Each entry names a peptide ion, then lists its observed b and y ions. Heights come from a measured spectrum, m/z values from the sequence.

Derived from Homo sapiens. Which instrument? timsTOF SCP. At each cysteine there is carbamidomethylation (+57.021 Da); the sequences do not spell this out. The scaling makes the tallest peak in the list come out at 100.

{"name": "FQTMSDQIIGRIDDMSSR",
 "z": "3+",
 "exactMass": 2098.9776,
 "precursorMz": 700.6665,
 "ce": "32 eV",
 "ms2": [[377.182, 100, "b3"], [518.746, 79, "y9^2"], [862.409, 61, "y15^2"], [796.888, 60, "y14^2"], [912.933, 58, "y16^2"], [276.134, 47, "b2"], [963.440, 43, "b17^2"], [508.222, 41, "b4"], [575.288, 37, "y10^2"], [753.372, 37, "y13^2"], [595.250, 33, "y5"], [490.235, 32, "y8^2"], [710.277, 31, "y6"], [631.830, 30, "y11^2"], [695.861, 30, "b12^2"], [710.281, 30, "b6"], [976.962, 30, "y17^2"], [349.183, 29, "y3"], [1064.508, 27, "b9"], [753.375, 26, "b13^2"], [1592.770, 20, "y14"], [695.859, 19, "y12^2"], [480.223, 17, "y4"], [823.361, 17, "y7"], [951.424, 16, "b8"], [595.254, 16, "b5"]]}

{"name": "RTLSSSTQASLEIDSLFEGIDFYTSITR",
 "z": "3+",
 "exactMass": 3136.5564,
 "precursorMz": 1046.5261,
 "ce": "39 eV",
 "ms2": [[918.971, 100, "b17^2"], [466.743, 97, "b9^2"], [887.462, 93, "y7"], [745.378, 86, "b14^2"], [631.323, 78, "b12^2"], [1003.491, 78, "y17^2"], [1012.003, 77, "b19^2"], [431.225, 77, "b8^2"], [740.394, 71, "y6"], [788.894, 67, "b15^2"], [1340.653, 67, "y24^2"], [983.492, 66, "b18^2"], [566.801, 65, "b11^2"], [577.330, 63, "y5"], [932.480, 58, "b9"], [845.436, 57, "b16^2"], [861.442, 55, "b8"], [1068.545, 54, "b20^2"], [1301.637, 50, "y11"], [276.167, 48, "y2"], [1002.489, 44, "y8"], [1115.573, 40, "y9"], [1172.595, 32, "y10"], [476.283, 31, "y4"], [1132.596, 7, "b11"]]}

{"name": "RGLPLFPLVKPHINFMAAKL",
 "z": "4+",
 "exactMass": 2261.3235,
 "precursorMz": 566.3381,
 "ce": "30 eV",
 "ms2": [[684.419, 100, "b6"], [537.351, 82, "b5"], [331.234, 70, "y3"], [342.713, 58, "b6^2"], [533.312, 54, "y5"], [741.437, 52, "y13^2"], [571.313, 46, "y10^2"], [260.197, 43, "y2"], [402.271, 38, "y4"], [635.360, 37, "y11^2"], [684.895, 37, "y12^2"], [680.380, 32, "y6"], [789.963, 31, "y14^2"], [1141.619, 31, "y10"], [327.214, 25, "b3"], [894.556, 13, "b8"]]}

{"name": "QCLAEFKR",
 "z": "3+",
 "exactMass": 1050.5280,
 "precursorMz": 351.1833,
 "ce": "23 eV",
 "ms2": [[650.362, 100, "y5"], [325.685, 68, "y5^2"], [579.325, 59, "y4"], [450.282, 46, "y3"], [763.446, 46, "y6"], [303.214, 19, "y2"]]}

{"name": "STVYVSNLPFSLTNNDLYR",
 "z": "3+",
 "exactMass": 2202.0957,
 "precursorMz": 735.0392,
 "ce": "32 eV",
 "ms2": [[670.336, 100, "y11^2"], [451.219, 87, "b4"], [794.379, 82, "y6"], [550.287, 64, "b5"], [895.427, 60, "y7"], [751.362, 36, "b7"], [864.446, 30, "b8"], [961.499, 30, "b9"], [566.293, 30, "y4"], [621.809, 7, "y10^2"]]}

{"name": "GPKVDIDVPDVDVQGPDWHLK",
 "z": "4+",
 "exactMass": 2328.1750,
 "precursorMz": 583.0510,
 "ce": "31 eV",
 "ms2": [[497.272, 100, "b5"], [725.383, 81, "b7"], [597.799, 56, "y10^2"], [753.373, 51, "y13^2"], [698.362, 50, "y5"], [283.176, 49, "b3"], [382.245, 49, "b4"], [398.211, 46, "y6^2"], [852.436, 46, "y7"], [583.335, 44, "y4"], [610.356, 43, "b6"], [490.751, 39, "y8^2"], [426.722, 38, "y7^2"], [363.195, 37, "b7^2"], [1035.500, 36, "b19^2"], [260.197, 35, "y2"], [397.256, 34, "y3"], [1194.590, 27, "y10"], [795.415, 26, "y6"], [980.495, 24, "y8"], [824.451, 14, "b8"], [1079.563, 12, "y9"]]}

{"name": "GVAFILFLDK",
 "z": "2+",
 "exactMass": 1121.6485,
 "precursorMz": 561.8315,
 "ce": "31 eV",
 "ms2": [[966.566, 100, "y8"], [375.203, 99, "b4"], [375.224, 86, "y3"], [488.287, 75, "b5"], [522.292, 61, "y4"], [748.460, 53, "y6"], [895.529, 53, "y7"], [635.376, 52, "y5"], [748.439, 48, "b7"], [228.134, 45, "b3"]]}